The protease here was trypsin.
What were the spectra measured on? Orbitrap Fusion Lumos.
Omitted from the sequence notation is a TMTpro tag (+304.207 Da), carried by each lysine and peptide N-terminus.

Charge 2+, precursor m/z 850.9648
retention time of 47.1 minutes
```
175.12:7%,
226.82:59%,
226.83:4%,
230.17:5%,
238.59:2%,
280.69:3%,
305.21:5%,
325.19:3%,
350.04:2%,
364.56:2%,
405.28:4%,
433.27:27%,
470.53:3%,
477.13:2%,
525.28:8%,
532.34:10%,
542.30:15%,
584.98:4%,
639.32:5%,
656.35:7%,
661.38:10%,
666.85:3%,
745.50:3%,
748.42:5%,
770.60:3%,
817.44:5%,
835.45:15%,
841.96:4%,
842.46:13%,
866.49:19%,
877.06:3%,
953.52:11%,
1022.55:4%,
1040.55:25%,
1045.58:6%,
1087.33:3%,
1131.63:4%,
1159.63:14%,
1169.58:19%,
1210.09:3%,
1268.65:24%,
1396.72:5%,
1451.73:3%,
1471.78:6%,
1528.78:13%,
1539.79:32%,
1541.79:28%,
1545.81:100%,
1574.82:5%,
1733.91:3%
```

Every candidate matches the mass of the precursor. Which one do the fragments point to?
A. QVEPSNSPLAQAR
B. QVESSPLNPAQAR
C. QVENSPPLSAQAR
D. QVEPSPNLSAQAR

Choice B (QVESSPLNPAQAR). Matched b and y ions stand at 7 for A, 15 for B, 7 for C and 7 for D.

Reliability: secure
Ion assignments: 175.12: y1+, 542.30: y5+, 656.35: y6+, 866.49: y8+, 953.52: y9+, 1040.55: y10+, 1169.58: y11+, 1268.65: y12+, 433.27: b1+, 532.34: b2+, 661.38: b3+, 748.42: b4+, 835.45: b5+, 1045.58: b7+, 1159.63: b8+, 525.28: y5-NH3+, 639.32: y6-NH3+, 817.44: b5-H2O+, 405.28: a1+, 1131.63: a8+, 841.96: precursor-H2O++, 842.46: precursor-NH3++, 325.19: internal PLN, 305.21: tag ion